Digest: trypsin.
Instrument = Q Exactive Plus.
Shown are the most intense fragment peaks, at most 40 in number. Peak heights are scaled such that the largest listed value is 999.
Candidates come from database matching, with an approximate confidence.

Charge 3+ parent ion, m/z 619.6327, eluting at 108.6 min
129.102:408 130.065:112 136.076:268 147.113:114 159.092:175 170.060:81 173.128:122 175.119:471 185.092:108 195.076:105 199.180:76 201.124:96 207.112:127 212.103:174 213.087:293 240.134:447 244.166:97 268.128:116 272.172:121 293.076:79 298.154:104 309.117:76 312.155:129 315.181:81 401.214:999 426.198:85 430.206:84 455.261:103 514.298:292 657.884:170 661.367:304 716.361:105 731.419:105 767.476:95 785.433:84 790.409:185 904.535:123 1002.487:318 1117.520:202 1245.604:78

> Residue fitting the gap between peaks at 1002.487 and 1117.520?
Observed difference: 115.033. Matching residue: aspartate (D). Residue mass: 115.027.

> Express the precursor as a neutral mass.
1855.876 Da, which is the difference m/z − 1.00728 multiplied by 3.

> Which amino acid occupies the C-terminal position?
Arginine [R].

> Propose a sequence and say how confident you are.
NPDVWKDPDEFIPER, probability 0.99

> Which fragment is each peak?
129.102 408 unassigned
130.065 112 unassigned
136.076 268 unassigned
147.113 114 unassigned
159.092 175 imm W
170.060 81 unassigned
173.128 122 unassigned
175.119 471 y1+
185.092 108 internal PD-CO
195.076 105 b2-NH3+
199.180 76 unassigned
201.124 96 unassigned
207.112 127 unassigned
212.103 174 b2+
213.087 293 internal PD
240.134 447 unassigned
244.166 97 unassigned
268.128 116 unassigned
272.172 121 unassigned
293.076 79 unassigned
298.154 104 unassigned
309.117 76 b3-H2O+
312.155 129 internal PDV
315.181 81 internal WK
401.214 999 y3+
426.198 85 b4+
430.206 84 internal WKD
455.261 103 unassigned
514.298 292 y4+
657.884 170 unassigned
661.367 304 y5+
716.361 105 unassigned
731.419 105 unassigned
767.476 95 unassigned
785.433 84 unassigned
790.409 185 y6+
904.535 123 unassigned
1002.487 318 y8+
1117.520 202 y9+
1245.604 78 y10+

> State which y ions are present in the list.
y1, y3, y4, y5, y6, y8, y9 and y10.